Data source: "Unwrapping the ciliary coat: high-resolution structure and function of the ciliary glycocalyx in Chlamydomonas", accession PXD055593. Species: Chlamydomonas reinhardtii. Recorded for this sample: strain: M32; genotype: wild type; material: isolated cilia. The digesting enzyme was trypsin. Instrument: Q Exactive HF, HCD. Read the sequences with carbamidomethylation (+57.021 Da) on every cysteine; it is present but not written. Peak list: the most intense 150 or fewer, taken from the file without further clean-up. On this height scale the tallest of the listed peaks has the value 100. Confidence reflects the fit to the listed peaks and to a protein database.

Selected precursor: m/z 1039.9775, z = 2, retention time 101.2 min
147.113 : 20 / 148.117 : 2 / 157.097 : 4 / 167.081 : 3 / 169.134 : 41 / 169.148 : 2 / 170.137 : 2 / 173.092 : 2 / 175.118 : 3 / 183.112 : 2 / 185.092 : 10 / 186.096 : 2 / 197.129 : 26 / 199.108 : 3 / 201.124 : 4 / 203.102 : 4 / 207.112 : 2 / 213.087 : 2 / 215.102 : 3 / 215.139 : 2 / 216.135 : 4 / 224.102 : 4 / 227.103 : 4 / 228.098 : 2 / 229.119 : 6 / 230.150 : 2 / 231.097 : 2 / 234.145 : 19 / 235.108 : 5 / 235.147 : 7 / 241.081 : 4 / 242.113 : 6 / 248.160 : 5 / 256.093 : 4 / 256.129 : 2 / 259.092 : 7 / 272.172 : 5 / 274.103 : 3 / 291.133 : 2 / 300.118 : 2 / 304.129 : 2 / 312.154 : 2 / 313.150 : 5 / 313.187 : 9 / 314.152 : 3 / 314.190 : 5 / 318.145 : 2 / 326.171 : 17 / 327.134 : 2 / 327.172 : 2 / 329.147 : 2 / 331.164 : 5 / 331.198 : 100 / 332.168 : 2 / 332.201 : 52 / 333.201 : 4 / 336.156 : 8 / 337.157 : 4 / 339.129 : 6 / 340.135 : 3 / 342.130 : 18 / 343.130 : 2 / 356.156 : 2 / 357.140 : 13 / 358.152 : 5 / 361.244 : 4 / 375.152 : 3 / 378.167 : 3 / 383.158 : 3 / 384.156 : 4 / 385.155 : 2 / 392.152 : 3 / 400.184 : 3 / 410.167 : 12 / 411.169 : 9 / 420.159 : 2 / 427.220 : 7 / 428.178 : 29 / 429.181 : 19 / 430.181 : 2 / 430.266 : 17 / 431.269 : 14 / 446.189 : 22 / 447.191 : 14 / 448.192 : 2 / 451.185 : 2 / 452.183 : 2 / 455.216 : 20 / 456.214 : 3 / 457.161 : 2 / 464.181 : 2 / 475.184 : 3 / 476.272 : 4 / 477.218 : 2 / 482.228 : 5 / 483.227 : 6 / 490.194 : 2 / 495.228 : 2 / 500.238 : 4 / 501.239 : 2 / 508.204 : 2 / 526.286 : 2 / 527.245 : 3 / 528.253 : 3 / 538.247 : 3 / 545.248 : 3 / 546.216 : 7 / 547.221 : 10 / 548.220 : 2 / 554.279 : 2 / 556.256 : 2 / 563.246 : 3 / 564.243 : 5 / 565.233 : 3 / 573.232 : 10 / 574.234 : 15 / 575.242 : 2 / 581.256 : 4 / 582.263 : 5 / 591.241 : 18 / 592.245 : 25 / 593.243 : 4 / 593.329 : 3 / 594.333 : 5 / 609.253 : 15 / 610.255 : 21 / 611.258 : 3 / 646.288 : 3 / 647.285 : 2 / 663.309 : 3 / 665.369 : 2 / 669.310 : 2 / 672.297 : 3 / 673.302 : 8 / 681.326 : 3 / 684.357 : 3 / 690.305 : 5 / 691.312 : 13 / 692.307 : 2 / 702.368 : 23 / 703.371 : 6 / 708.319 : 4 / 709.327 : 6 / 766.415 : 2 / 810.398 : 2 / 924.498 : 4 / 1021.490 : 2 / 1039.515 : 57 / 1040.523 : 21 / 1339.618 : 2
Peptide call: PVEEVDASSFSNDPEDLTK
Reliability: secure, 99%
Modified residues: none | Elemental formula: C88H135N21O37 | Mass error: +3.7 ppm | Bonds covered: 10 of 18 | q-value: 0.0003 | Observed mass: 2077.940 Da
Fragment matches: y1 at 147.113, y1 isotope at 148.117, a2 at 169.134, a2 isotope at 170.137, b2 at 197.129, y2-H2O at 230.150, y2 at 248.160, int. DAS-H2O at 256.093, int. DAS at 274.103, b3 at 326.171, b3 isotope at 327.172, int. DPE at 342.130, int. DPE isotope at 343.130, y3 at 361.244, a4 at 427.220, b4 at 455.216, int. DPED at 457.161, int. FSND at 464.181, y4 at 476.272, a5 at 526.286, b5 at 554.279, b6 at 669.310, y6-H2O at 684.357, y6 at 702.368, y6 isotope at 703.371